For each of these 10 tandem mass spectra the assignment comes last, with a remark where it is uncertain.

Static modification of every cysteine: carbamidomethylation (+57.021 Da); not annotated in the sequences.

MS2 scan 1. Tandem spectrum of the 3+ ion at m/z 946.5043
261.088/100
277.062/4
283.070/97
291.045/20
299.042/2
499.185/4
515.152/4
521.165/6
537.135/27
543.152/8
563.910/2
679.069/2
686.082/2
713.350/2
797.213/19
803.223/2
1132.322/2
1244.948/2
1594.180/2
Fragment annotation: no assignments
What it could be: no peptide assigned

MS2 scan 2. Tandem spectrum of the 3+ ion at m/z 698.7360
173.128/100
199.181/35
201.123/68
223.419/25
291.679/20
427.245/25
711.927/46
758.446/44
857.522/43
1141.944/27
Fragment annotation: 173.128 = a2; 201.123 = b2; 711.927 = y14^2
What it could be:
  SLLKDDPGVLIIRAPTNSGK: toss-up, 60%

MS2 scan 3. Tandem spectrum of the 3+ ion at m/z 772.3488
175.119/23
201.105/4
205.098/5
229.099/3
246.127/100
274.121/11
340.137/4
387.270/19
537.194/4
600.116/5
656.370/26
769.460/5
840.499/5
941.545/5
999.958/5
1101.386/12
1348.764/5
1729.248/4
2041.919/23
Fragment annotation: no assignments
What it could be: no peptide assigned

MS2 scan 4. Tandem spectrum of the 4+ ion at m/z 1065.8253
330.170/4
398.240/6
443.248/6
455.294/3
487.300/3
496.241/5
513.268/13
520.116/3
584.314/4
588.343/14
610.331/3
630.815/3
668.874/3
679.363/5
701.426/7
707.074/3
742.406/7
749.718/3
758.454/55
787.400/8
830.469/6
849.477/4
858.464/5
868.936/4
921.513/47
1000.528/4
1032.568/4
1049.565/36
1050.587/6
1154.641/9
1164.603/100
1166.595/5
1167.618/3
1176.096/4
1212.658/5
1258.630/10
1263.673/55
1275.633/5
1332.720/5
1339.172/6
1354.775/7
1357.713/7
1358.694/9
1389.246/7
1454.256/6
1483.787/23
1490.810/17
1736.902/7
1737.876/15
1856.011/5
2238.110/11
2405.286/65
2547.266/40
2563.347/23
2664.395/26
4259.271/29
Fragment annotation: 1164.603 = y10; 2405.286 = y21; 758.454 = y7; 1263.673 = y11; 921.513 = y8; 1049.565 = y9; 2664.395 = y24; 1483.787 = b14; 2563.347 = y23; 1490.810 = y13; 588.343 = y5; 513.268 = b5; 1154.641 = b11; 1389.246 = y25^2; 1354.775 = b13; 701.426 = y6; 742.406 = b14^2; 443.248 = int. ITVE; 398.240 = b4; 1212.658 = b23^2; 1856.011 = b18; 1332.720 = y24^2; 496.241 = b5-17; 849.477 = b16^2; 1032.568 = y9-17; 668.874 = b13-18^2; 487.300 = y4
What it could be:
  GNILDIGKETITVEITGTPDKIDAFKNLVDQYGITQLAR: very likely, 90%
Theoretical neutral mass: 4259.2689 Da
Explained intensity: 72%

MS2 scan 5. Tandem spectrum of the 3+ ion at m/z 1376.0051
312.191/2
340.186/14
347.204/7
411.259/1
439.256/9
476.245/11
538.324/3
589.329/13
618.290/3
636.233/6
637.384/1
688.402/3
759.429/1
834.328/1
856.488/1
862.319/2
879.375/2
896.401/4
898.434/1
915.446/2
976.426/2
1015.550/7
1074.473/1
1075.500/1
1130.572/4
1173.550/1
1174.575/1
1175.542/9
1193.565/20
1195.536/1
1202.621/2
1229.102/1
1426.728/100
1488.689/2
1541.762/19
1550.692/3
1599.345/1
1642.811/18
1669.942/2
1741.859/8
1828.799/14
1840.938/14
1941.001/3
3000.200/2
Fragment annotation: no assignments
What it could be: no reliable match

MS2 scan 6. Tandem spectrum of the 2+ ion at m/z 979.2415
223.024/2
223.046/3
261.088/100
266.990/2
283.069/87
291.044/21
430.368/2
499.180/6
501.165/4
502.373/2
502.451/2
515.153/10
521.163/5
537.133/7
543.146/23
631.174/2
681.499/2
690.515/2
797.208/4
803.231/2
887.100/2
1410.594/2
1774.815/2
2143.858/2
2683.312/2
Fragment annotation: no assignments
What it could be: unidentified

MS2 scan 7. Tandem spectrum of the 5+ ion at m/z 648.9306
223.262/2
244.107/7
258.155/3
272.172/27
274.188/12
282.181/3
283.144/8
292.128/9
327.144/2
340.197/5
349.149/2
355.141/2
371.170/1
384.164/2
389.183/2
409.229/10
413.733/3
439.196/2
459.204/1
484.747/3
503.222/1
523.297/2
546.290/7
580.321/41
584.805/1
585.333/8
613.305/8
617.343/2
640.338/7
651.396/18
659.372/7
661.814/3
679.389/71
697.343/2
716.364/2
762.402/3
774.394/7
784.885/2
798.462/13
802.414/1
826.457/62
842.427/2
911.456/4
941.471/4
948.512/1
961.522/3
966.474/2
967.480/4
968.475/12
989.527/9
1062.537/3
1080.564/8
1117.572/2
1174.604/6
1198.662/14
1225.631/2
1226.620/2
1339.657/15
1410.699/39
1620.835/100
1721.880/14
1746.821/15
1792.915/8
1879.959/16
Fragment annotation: no assignments
What it could be: no peptide assigned

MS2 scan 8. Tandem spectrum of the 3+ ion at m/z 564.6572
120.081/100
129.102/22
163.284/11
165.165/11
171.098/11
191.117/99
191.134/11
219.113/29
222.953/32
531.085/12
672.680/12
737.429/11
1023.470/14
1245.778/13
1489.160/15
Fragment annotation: 120.081 = imm F; 191.117 = a2; 219.113 = b2; 129.102 = y1-18; 737.429 = y14^2
What it could be:
  AFALDTIKTIISAEAK: toss-up, 60%

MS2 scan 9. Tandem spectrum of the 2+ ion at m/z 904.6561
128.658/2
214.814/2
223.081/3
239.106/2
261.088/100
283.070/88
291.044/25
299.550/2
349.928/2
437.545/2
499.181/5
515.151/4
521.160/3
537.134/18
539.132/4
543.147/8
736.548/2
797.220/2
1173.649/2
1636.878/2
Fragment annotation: no assignments
What it could be: no confident match

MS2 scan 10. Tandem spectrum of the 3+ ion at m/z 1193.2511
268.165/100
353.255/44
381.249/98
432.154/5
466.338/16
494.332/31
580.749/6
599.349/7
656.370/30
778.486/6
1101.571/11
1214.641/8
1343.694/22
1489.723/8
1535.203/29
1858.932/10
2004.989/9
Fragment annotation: 656.370 = y5; 1535.203 = b27^2
What it could be:
  EKTIEEVIINEMQATSVSLTECDGFPFYKAK: long shot, 35%

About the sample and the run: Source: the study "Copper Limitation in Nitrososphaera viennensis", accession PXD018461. Organism: Nitrososphaera viennensis EN76. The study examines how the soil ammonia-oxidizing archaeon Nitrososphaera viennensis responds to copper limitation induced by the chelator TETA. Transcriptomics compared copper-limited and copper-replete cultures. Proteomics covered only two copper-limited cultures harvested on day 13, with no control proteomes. The digest was prepared with trypsin. Mass spectrometer: Q Exactive Plus. Charge deconvolution was applied to those fragments whose charge was readable.